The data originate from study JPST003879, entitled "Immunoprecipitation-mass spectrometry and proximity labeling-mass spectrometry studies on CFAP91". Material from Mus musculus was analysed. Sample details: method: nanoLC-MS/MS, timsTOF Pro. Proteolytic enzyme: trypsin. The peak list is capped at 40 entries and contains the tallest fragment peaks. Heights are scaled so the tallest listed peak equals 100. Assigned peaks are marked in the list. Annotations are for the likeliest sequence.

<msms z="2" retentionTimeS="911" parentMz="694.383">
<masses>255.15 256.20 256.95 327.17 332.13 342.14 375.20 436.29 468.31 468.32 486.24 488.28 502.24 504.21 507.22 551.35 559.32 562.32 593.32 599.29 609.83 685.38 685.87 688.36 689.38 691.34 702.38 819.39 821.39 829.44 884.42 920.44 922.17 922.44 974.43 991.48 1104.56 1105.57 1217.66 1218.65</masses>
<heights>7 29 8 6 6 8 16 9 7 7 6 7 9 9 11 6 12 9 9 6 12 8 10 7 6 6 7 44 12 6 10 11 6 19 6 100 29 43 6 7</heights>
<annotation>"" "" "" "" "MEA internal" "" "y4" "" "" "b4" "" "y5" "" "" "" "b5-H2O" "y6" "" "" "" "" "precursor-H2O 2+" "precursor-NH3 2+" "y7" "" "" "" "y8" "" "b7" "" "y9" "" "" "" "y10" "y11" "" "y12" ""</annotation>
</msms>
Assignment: (+57.02)-LLLATMEALNGGK
Reliability: fairly confident, 85%
Alternatives: something else - doubtful, 15%
Modified residues: carbamidomethylation on the N-terminus
Chemical formula: C60H106N16O19S
Intensity explained: 51%
Bond coverage: 9 of 12
Protein match: Aldehyde dehydrogenase 1A1 (Aldh1a1, P24549)
Residues: 101-113
Protein's organism: Mus musculus
Neutral mass: 1386.751 Da
Residues whose order the peaks leave open: N10-K13